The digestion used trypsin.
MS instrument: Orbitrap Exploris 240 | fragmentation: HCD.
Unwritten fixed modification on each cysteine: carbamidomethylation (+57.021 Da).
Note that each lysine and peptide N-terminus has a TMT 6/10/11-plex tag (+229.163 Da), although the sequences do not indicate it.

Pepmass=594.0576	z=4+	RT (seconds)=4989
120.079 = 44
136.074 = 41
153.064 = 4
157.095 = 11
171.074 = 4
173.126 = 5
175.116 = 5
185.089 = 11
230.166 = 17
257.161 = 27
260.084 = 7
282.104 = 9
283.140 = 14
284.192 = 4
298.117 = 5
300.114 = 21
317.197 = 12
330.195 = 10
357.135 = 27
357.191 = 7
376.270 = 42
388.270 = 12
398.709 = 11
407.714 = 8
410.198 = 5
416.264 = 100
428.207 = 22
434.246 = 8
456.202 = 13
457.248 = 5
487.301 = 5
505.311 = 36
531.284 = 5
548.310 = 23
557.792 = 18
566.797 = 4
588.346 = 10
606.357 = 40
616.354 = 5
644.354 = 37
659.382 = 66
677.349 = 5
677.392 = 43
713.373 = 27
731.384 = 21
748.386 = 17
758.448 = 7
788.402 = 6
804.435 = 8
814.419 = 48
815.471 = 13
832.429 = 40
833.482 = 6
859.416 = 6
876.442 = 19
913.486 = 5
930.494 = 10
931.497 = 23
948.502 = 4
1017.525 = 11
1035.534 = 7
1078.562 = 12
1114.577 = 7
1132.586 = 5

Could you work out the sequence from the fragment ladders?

Taking the precursor at m/z 594.0576 with its charge of 4+, we get a neutral mass of 2372.201 Da.

We read the y series from the C-terminus, starting from water plus a proton (19.018):
y1 376.270: +357.252 = K(+229.16)
y2 505.311: +129.041 = E
y3 606.357: +101.046 = T
y4 677.392: +71.035 = A
y 833.482: +156.090 = possibly R, or G + V
y 948.502: +115.020 = D
y 1035.534: +87.032 = S
y 1132.586: +97.052 = P
Gap from the last y ion to MH+: 1240.62 = a gap, not read here

Reading the b ions from the N-terminus, with a proton (1.007) as the start:
b1 317.197: +316.190 = S with the terminal +229.16
b2 416.264: +99.067 = V
b4 644.354: +228.090 = possibly M + P, or N + N
b5 731.384: +87.030 = S
b6 832.429: +101.045 = T
b7 931.497: +99.068 = V
b8 1078.562: +147.065 = F

b 1078.562 plus y 1132.586 differs from the neutral mass plus two protons by 163.07 = Y

Together the steps give SV{228.090}STVFYPSD{156.090}ATEK, with each open stretch written as its mass.

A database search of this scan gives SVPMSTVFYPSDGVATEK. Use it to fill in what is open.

228.090 Da is PM, whose residues add up to 228.093.
156.090 Da is GV, whose residues add up to 156.090.
Peptide mass: 2372.234 Da (calculated).

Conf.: 99%
Ions assigned: 120.079 = imm. F, 136.074 = imm. Y, 157.095 = internal GV, 185.089 = internal PS, 230.166 = whole tag, 260.084 = internal SDG, 282.104 = internal PSD-H2O, 300.114 = internal PSD, 317.197 = b1, 330.195 = y4-H2O²⁺, 357.135 = internal PSDG, 376.270 = y1, 388.270 = a2, 410.198 = internal VFY, 416.264 = b2, 456.202 = internal PSDGV, 487.301 = y2-H2O, 505.311 = y2, 557.792 = y9-H2O²⁺, 566.797 = y9²⁺, 588.346 = y3-H2O, 606.357 = y3, 644.354 = b4, 659.382 = y4-H2O, 677.392 = y4, 713.373 = b5-H2O, 731.384 = b5, 758.448 = y5-H2O, 804.435 = a6, 814.419 = b6-H2O, 815.471 = y6-H2O, 832.429 = b6, 833.482 = y6, 913.486 = b7-H2O, 930.494 = y7-H2O, 931.497 = b7, 948.502 = y7, 1017.525 = y8-H2O, 1035.534 = y8, 1078.562 = b8, 1114.577 = y9-H2O, 1132.586 = y9